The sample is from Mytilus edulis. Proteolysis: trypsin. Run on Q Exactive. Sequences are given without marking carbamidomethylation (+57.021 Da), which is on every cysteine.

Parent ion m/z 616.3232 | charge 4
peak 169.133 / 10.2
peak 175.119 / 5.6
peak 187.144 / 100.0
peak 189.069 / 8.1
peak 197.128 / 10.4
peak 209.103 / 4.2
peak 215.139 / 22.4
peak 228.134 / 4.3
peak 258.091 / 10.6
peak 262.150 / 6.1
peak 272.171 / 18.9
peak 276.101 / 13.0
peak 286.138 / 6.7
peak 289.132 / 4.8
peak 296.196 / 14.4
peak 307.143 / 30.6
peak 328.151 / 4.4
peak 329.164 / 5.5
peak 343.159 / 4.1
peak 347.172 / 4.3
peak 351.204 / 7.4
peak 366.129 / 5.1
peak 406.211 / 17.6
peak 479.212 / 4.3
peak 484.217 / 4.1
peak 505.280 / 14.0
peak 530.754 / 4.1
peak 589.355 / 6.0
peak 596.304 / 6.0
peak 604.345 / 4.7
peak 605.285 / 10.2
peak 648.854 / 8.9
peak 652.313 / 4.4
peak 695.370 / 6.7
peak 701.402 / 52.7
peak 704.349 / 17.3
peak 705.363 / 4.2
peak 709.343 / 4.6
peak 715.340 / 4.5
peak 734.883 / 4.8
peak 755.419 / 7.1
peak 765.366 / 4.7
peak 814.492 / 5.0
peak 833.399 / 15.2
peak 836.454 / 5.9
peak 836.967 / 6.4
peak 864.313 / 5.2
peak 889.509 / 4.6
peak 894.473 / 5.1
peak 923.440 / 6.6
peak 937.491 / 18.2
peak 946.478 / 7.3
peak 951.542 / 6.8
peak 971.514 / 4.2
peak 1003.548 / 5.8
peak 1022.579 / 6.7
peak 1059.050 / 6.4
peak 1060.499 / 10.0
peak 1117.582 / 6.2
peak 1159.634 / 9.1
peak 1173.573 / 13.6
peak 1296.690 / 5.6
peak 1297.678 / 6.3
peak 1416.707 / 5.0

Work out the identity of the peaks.
187.144 = a2; 189.069 = int MG; 197.128 = b2-H2O; 209.103 = int HA; 215.139 = b2; 258.091 = int MGS-H2O; 276.101 = int MGS; 289.132 = y2-H2O; 296.196 = int PVV; 307.143 = y2; 351.204 = y6++; 366.129 = int SDY; 406.211 = y3; 479.212 = int SDYL; 505.280 = y4; 604.345 = y5; 648.854 = y11++; 652.313 = b12++; 701.402 = y6; 814.492 = y7; 836.454 = y14++; 937.491 = y16++; 951.542 = y8; 1022.579 = y9; 1059.050 = y19++; 1159.634 = y10; 1296.690 = y11

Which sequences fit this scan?
TIMGSVSDYLVHHAHIPVVVCK
Est. probability: 99%